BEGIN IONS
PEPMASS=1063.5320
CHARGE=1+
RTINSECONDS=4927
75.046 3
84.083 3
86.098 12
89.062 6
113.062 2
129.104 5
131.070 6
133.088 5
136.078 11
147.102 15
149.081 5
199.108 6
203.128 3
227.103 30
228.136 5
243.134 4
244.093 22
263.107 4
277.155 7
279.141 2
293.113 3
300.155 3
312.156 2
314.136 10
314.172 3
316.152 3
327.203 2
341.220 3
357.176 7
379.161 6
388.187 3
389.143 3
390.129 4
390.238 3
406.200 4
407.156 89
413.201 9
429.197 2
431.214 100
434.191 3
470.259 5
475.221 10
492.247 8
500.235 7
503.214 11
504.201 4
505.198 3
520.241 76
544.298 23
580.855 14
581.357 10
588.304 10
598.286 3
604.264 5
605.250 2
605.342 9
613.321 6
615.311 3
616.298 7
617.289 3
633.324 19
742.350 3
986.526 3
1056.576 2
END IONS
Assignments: y(4) = 431.214; y(5) +L = 544.298; b(2) +NE = 244.093; b(3) +Y = 407.156; b(4) +L = 520.241; b(5) +L = 633.324; y(3)-18 = 316.152; y(4)-18 = 413.201; b(4)-17 = 503.214; b(5)-18 = 615.311; b(5)-17 = 616.298; a(3) = 379.161; a(4) = 492.247; internal-PE-28 = 199.108; internal-PE = 227.103; internal-YL = 277.155; internal-EY = 293.113; internal-PES = 314.136; internal-EYL-18 = 388.187; internal-YLL = 390.238; internal-EYL = 406.200; Imm-L/I = 86.098; Imm-Y = 136.078
Candidate sequences:
- NEYLLPESV: very strong, 99%
Modified residues: none | Elemental formula: C48H74N10O17 | Bonds covered: 4 of 8 | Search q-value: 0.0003 | Protein: Serine/threonine/tyrosine-interacting-like protein 1 (STYXL1, Q9Y6J8) | Position in protein: 58-66 | Organism: Homo sapiens | Precursor neutral mass: 1062.525 Da | Order not fixed by the main ion series: N1-E2, P6-V9

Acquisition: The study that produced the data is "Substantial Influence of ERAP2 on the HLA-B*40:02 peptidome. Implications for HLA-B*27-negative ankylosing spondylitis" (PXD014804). Sample: Homo sapiens. Conditions of this sample: strain: HMy2.C1R transfected with HLA-B*40:02; material: B lymphoblastoid cells; extract: HLA class I-bound peptides (W6/32 immunoaffinity, acid elution). No digest: the peptides were measured without adding a protease. The mass spectrometer used was Q Exactive, with HCD as the fragmentation method.